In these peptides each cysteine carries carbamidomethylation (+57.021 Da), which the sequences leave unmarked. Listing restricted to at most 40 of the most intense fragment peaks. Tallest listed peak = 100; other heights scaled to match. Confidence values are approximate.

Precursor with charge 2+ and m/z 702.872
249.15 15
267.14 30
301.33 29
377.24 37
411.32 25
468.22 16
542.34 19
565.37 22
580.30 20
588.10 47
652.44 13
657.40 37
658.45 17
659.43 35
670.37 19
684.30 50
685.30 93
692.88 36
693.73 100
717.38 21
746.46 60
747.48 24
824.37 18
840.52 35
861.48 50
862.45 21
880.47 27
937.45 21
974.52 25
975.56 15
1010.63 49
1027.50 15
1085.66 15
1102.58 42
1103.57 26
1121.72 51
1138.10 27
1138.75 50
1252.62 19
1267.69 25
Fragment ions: 468.22 -> y4+; 652.44 -> y6+; 840.52 -> y8+; 1010.63 -> y10+; 1138.75 -> y11+; 1267.69 -> y12+; 267.14 -> b2+; 565.37 -> b5+; 824.37 -> b8+; 937.45 -> b9+; 1252.62 -> b12+; 249.15 -> b2-H2O+; 693.73 -> p-H2O++
Match: HEQGLSTALSVEK[+6.0201]
Reliability: 99%
Alternative assignments: -
Molecular formula: C53[13C]6H99N17O22 | Theoretical neutral mass: 1403.7352 Da | Share of listed intensity explained: 32% | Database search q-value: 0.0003 | Protein: Splicing factor 45 (Rbm17, Q8JZX4) | Residues: 257-269 | Taxon: Mus musculus

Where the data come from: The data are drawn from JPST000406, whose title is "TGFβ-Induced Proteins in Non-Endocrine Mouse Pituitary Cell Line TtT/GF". This sample is of Mus musculus origin. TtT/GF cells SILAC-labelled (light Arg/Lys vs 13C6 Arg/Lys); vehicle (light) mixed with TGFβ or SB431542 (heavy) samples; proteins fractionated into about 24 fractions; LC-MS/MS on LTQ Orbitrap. Experimental condition: strain: TtT/GF; material: cultured cells; silac mix: vehicle (light) and TGFβ (heavy); fraction: fraction 6. The protein sample was treated with trypsin for digestion. Source instrument: LTQ Orbitrap. Fragments were measured at unit resolution, so match them within 0.5 m/z.